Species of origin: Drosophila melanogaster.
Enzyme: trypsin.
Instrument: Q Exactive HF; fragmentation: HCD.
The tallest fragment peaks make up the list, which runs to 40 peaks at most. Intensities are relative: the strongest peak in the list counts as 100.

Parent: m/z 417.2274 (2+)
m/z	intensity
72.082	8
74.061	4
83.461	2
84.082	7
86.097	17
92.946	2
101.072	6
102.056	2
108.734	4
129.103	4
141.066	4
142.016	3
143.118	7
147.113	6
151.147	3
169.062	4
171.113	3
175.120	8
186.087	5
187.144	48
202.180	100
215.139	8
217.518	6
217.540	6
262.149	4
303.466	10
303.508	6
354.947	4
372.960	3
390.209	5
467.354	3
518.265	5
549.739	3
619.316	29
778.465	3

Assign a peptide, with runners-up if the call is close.
TITQQSR
Confidence: 99%

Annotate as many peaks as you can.
74.061 -> a1; 86.097 -> Imm-L/I; 101.072 -> Imm-Q; 175.120 -> y1; 187.144 -> a2; 215.139 -> b2; 262.149 -> y2; 390.209 -> y3; 518.265 -> y4; 619.316 -> y5

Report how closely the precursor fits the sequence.
Calc. m/z 417.2274, error 0.0 ppm.